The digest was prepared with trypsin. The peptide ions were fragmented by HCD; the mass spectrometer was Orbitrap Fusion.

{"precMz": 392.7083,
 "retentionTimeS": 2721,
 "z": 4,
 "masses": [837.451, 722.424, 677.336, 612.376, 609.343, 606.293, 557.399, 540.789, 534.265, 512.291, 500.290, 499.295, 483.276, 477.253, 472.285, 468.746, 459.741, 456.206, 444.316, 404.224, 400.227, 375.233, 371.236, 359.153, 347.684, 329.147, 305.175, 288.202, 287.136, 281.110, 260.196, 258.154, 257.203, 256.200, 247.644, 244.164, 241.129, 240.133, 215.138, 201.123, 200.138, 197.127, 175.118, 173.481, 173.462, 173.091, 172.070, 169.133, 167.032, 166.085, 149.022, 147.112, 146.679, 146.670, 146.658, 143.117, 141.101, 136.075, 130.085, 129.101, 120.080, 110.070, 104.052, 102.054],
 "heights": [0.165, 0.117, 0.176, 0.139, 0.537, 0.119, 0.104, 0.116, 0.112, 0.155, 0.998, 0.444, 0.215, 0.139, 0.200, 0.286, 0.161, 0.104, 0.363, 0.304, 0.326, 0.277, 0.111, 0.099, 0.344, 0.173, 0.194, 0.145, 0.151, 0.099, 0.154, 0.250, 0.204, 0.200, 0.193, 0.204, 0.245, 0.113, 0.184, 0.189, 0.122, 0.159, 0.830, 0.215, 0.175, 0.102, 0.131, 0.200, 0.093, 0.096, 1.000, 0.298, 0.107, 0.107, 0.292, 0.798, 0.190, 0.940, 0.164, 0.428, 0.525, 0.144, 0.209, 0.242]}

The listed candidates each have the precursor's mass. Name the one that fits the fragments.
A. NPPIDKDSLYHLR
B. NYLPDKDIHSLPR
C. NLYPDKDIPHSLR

NLYPDKDIPHSLR, candidate C. How many b and y ions match? 2 for A, 8 for B and 10 for C.

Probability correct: 0.90
Peak annotations: 175.118 -> y(1) +R, 288.202 -> y(2) +L, 375.233 -> y(3) +S, 512.291 -> y(4) +H, 609.343 -> y(5) +P, 305.175 -> y(5)(2+), 722.424 -> y(6) +I, 837.451 -> y(7) +D, 483.276 -> y(8)(2+) +K, 540.789 -> y(9)(2+) +D, 247.644 -> y(4)-H2O(2+), 200.138 -> a(2), 359.153 -> int(DKD), 456.206 -> int(PDKD), 110.070 -> imm(H), 136.075 -> imm(Y)